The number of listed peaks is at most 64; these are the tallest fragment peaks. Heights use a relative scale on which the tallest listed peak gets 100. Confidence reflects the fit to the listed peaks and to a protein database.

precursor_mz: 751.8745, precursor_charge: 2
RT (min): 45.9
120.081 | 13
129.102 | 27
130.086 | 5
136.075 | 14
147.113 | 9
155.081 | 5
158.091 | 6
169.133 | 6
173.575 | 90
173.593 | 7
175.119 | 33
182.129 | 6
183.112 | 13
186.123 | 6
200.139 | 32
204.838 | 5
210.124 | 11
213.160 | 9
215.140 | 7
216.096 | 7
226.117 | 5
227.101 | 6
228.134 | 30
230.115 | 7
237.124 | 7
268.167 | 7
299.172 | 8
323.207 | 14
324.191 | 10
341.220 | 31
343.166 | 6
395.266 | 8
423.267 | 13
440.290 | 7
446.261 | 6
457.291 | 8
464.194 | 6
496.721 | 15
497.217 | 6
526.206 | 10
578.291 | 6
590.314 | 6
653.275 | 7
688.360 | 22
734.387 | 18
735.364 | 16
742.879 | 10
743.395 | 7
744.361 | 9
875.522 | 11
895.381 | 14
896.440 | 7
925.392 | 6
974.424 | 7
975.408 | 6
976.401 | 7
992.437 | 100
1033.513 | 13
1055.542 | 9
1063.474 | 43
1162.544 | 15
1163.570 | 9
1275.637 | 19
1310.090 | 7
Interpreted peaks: 992.437 -> y11, 1063.474 -> y12, 200.139 -> a2, 341.220 -> b3, 228.134 -> b2, 129.102 -> y1-H2O, 1275.637 -> y14, 1162.544 -> y13, 496.721 -> y11²⁺, 323.207 -> b3-H2O, 895.381 -> y10, 423.267 -> b4-NH3, 210.124 -> b2-H2O, 324.191 -> b3-NH3, 742.879 -> precursor-H2O²⁺, 213.160 -> internal-VL, 147.113 -> y1, 653.275 -> y7, 974.424 -> y11-H2O, 230.115 -> internal-AGT, 440.290 -> b4, 268.167 -> internal-VAP, 975.408 -> y11-NH3, 155.081 -> internal-PG, 130.086 -> y1-NH3
Best candidate: QVLVAPGNAGTAC[+45.9877]AGK [good, 90%]
Mods: methylthio (MMTS) blocking on C13 | Elemental formula: C62H107N19O20S2 | Monoisotopic mass: 1501.7381 Da | Cleavages seen: 7 of 15 | Source protein: Trifunctional purine biosynthetic protein adenosine-3 (Gart, Q64737) | Neutral mass: 1501.734 Da | Residues whose order the peaks leave open: Q1-V2, G7-A9, G10-G15

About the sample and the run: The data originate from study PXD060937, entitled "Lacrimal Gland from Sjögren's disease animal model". Sample organism: Mus musculus. Protease for the digest: trypsin. The spectra come from Orbitrap Fusion ETD, and fragmentation was by HCD.